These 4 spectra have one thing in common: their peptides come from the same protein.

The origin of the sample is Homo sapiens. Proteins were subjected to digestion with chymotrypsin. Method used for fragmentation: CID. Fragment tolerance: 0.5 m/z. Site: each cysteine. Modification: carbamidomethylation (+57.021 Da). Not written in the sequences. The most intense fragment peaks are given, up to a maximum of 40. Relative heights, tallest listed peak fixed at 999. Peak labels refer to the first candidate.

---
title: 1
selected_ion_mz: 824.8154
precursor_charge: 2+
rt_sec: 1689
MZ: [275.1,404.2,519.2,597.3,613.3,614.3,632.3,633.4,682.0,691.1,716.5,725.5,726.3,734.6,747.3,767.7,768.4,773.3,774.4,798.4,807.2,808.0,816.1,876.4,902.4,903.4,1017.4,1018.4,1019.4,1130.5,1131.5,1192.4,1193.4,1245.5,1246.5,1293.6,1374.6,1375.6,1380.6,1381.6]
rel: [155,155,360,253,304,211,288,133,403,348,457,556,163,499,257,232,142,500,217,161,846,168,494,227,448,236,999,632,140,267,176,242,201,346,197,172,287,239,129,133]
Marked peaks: {"613.3": "y5", "773.3": "y6", "902.4": "y7", "1017.4": "y8", "1130.5": "y9", "1245.5": "y10", "1374.6": "y11", "767.7": "y12(2+)", "275.1": "b2", "404.2": "b3", "519.2": "b4", "632.3": "b5", "747.3": "b6", "876.4": "b7", "1192.4": "b9", "1293.6": "b10", "1380.6": "b11", "734.6": "b12(2+)", "816.1": "precursor-H2O(2+)", "633.4": "b5 M+1", "774.4": "y6 M+1", "903.4": "y7 M+1", "1018.4": "y8 M+1", "1131.5": "y9 M+1", "1193.4": "b9 M+1", "1246.5": "y10 M+1", "1375.6": "y11 M+1", "1381.6": "b11 M+1"}
Call: NCEDIDECRTSSY
Reliability: 99%

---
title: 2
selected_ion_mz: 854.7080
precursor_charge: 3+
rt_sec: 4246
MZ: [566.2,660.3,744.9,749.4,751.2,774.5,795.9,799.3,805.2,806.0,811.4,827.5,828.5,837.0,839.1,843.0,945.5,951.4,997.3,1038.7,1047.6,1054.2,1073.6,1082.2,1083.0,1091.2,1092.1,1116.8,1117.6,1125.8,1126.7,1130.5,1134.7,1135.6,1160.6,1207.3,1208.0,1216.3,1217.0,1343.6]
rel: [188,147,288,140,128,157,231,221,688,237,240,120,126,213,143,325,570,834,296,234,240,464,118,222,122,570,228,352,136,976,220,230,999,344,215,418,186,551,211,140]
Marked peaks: {"1130.5": "y9", "1073.6": "y17(2+)", "1116.8": "y18(2+)", "1160.6": "y19(2+)", "1217.0": "y20(2+)", "774.5": "b13(2+)", "839.1": "b14(2+)", "1047.6": "b17(2+)", "1091.2": "b18(2+)", "1134.7": "b19(2+)", "1216.3": "b20(2+)", "1082.2": "b18-H2O(2+)", "1207.3": "b20-H2O(2+)", "660.3": "b11(2+) or a6", "997.3": "y8-H2O or b16(2+)"}
Call: ELSSDRLNCEDIDECRTSSYL
Reliability: 99%

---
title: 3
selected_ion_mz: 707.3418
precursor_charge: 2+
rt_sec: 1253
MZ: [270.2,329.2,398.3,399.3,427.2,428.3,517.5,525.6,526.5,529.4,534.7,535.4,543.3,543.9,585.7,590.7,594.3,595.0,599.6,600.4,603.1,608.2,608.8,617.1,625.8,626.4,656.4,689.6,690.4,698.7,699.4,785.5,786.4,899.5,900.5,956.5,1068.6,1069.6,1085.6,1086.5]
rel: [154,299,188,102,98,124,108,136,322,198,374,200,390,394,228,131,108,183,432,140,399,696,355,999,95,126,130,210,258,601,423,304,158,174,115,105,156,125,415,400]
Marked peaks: {"329.2": "y2", "270.2": "b2", "398.3": "b3", "656.4": "b6", "785.5": "b7", "899.5": "b8", "956.5": "b9", "1085.6": "b10", "543.3": "b10(2+)", "617.1": "b11(2+)", "1068.6": "b10-NH3", "698.7": "precursor-H2O(2+)", "786.4": "b7 M+1", "900.5": "b8 M+1", "1069.6": "b10-NH3 M+1"}
Call: RIKSGNENGEFY
Reliability: 99%

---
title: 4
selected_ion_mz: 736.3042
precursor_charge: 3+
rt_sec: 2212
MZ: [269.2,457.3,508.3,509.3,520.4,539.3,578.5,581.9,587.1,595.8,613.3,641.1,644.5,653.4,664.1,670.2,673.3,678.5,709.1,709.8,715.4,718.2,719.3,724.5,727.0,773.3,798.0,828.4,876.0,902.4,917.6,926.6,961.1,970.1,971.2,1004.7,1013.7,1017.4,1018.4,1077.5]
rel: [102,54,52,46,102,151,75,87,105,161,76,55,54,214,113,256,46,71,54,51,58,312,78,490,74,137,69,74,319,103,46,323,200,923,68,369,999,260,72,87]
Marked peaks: {"269.2": "y2", "457.3": "y4", "613.3": "y5", "773.3": "y6", "902.4": "y7", "1017.4": "y8", "673.3": "b6", "1077.5": "b9", "539.3": "b9(2+)", "595.8": "b10(2+)", "653.4": "b11(2+)", "718.2": "b12(2+)", "798.0": "b13(2+)", "876.0": "b14(2+)", "926.6": "b15(2+)", "970.1": "b16(2+)", "1013.7": "b17(2+)", "917.6": "b15-H2O(2+)", "961.1": "b16-H2O(2+)", "1004.7": "b17-H2O(2+)", "1018.4": "y8 M+1"}
Call: SSDRLNCEDIDECRTSSY
Reliability: 99%

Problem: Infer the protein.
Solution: EGF-containing fibulin-like extracellular matrix protein 1 (EFEMP1, Q12805).

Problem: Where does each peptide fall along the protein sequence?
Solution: ELSSDRLNCEDIDECRTSSYL (284-304), SSDRLNCEDIDECRTSSY (286-303), NCEDIDECRTSSY (291-303), RIKSGNENGEFY (427-438).

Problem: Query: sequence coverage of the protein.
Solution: The sequence coverage is 33 of 493 residues, equal to 7%.